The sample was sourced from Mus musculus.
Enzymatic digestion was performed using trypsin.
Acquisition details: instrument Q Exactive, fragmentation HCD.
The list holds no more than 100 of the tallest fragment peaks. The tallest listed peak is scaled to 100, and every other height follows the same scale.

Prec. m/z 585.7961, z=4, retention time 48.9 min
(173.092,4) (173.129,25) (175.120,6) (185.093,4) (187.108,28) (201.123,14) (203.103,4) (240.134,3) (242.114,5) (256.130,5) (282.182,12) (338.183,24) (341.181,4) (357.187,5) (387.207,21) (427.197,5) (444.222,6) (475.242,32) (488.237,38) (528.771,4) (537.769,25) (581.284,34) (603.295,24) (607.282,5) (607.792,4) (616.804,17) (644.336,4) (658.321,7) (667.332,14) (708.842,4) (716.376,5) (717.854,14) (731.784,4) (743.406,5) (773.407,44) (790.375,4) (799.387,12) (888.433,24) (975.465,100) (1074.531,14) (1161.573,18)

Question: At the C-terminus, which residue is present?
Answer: Arginine (R)

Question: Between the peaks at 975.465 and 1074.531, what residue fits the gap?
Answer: Observed difference: 99.066. Matching residue: valine (V). Residue mass: 99.068.

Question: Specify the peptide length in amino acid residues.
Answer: It contains 20 residues.

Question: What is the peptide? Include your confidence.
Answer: VSLSNK(+114.04)YTTASVSDGLQHYR
Confidence in the match: 99%

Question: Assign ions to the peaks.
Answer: 175.120 is y1; 338.183 is y2; 475.242 is y3; 603.295 is y4; 773.407 is y6; 387.207 is y6++; 888.433 is y7; 975.465 is y8; 488.237 is y8++; 1074.531 is y9; 537.769 is y9++; 1161.573 is y10; 581.284 is y10++; 616.804 is y11++; 667.332 is y12++; 717.854 is y13++; 799.387 is y14++; 187.108 is b2; 743.406 is b6; 528.771 is y9-H2O++; 658.321 is y12-H2O++; 708.842 is y13-H2O++; 790.375 is y14-H2O++; 282.182 is b3-H2O; 173.092 is internal-TA; 173.129 is internal-SL-CO; 185.093 is internal-TT-H2O; 201.123 is internal-SL; 203.103 is internal-TT; 357.187 is internal-NK(+114.04); 444.222 is internal-SNK(+114.04); 607.282 is internal-SNK(+114.04)Y

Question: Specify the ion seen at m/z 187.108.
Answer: m/z 187.108 represents b2, namely the first 2 residues (VS), charge 1+.

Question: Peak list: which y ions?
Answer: y1, y2, y3, y4, y6, y7, y8, y9, y10, y11, y12, y13 and y14.

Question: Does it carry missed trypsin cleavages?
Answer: No missed cleavages.